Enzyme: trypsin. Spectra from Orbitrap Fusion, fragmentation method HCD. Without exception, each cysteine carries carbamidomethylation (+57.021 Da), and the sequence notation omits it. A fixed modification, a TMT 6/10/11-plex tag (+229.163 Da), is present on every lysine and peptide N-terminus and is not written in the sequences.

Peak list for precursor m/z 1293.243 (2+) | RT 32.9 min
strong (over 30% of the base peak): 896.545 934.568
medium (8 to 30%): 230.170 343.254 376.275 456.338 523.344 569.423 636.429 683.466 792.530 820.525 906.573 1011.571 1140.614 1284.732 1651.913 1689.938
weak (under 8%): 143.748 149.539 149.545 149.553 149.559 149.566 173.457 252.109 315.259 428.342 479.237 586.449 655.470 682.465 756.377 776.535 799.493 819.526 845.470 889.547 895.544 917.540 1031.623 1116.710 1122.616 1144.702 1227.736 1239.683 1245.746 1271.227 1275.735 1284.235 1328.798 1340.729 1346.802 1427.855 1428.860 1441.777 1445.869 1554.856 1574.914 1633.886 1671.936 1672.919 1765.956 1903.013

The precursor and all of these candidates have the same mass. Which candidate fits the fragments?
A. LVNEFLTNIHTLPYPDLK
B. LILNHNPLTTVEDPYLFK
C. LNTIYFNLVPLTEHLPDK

Option B.

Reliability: confident
Assignments: y1 376.275 | y2 523.344 | y3 636.429 | y4 799.493 | y5 896.545 | y6 1011.571 | y7 1140.614 | y8 1239.683 | y9 1340.729 | y10 1441.777 | y11 1554.856 | y12 1651.913 | y13 1765.956 | y14 1903.013 | b1 343.254 | b2 456.338 | b3 569.423 | b4 683.466 | b5 820.525 | b6 934.568 | b7 1031.623 | b8 1144.702 | b9 1245.746 | b10 1346.802 | b11 1445.869 | b12 1574.914 | b13 1689.938 | b13++ 845.470 | b6-NH3 917.540 | b9-H2O 1227.736 | b10-H2O 1328.798 | b11-H2O 1427.855 | b13-H2O 1671.936 | b13-NH3 1672.919 | a1 315.259 | a2 428.342 | a4 655.470 | a5 792.530 | a6 906.573 | a8 1116.710 | precursor-H2O++ 1284.235 | precursor-NH3++ 1284.732 | NH internal 252.109 | LNHN internal 479.237 | cleaved tag 230.170 | b11-H2O iso1 1428.860